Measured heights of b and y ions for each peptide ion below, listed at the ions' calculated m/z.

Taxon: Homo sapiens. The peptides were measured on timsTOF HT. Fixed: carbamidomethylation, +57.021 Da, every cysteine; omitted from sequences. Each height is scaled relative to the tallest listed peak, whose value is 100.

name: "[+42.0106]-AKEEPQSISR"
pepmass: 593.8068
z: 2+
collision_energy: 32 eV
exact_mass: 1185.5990
mz: [262.1510,371.1925,375.2350,500.2351,590.3256,687.3784,816.4210,945.4636]
I: [47.58,45.17,52.44,67.72,100.00,51.61,50.00,62.89]
annotation: ["y2","b3","y3","b4","y5","y6","y7","y8"]

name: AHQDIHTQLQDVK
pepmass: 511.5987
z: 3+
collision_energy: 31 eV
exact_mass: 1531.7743
mz: [209.1033,246.1812,337.1619,351.6695,361.2082,402.1934,452.1888,466.2227,484.7616,489.2668,522.7647,541.3036,565.2729,586.7940,598.8171,602.3508,644.3074,662.8464,702.3318,730.4094,731.3759,803.3795,831.4570,931.4380,968.5160,1044.5221,1081.6000,1196.6270]
I: [33.15,100.00,23.83,12.18,47.14,20.47,71.78,18.65,55.71,23.32,39.65,51.03,79.79,39.11,19.95,19.17,13.48,16.32,16.83,27.71,14.50,13.99,24.35,11.91,22.80,20.20,10.10,10.88]
annotation: ["b2","y2","b3","b6²⁺","y3","b7²⁺","b4","b8²⁺","y8²⁺","y4","b9²⁺","y9²⁺","b5","b10²⁺","y10²⁺","y5","b11²⁺","y11²⁺","b6","y6","y12²⁺","b7","y7","b8","y8","b9","y9","y10"]

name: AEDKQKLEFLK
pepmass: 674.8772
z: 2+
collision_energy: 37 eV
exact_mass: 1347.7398
mz: [201.0870,260.1969,407.2653,444.2089,536.3079,572.2675,649.3920,700.3624,777.4869,813.4465,905.5455,942.4891,1033.6405,1089.5575,1148.6674,1202.6416]
I: [100.00,52.29,24.55,38.18,17.27,17.72,26.81,38.65,15.91,20.00,28.17,52.73,23.63,40.45,28.64,16.82]
annotation: ["b2","y2","y3","b4","y4","b5","y5","b6","y6","b7","y7","b8","y8","b9","y9","b10"]

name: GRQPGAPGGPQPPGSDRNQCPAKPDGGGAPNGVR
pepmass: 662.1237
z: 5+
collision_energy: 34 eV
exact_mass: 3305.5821
mz: [498.7465,502.2570,567.2997,646.8389,721.3740,778.3954,784.4060,899.4330,996.4857,1003.5068]
I: [90.67,68.21,36.43,51.95,52.73,90.67,100.00,35.67,41.87,44.97]
annotation: ["y11²⁺","b11²⁺","b6","y14²⁺","b8","b9","y9","y10","y11","b11"]

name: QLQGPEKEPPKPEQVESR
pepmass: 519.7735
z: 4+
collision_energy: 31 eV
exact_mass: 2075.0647
mz: [422.7116,486.7591,535.2855,583.8118,618.3206,712.3806,747.3632,844.4159,1069.5636]
I: [100.00,27.32,34.89,62.79,22.09,45.92,41.28,55.81,23.25]
annotation: ["y7²⁺","y8²⁺","y9²⁺","y10²⁺","y5","y12²⁺","y6","y7","y9"]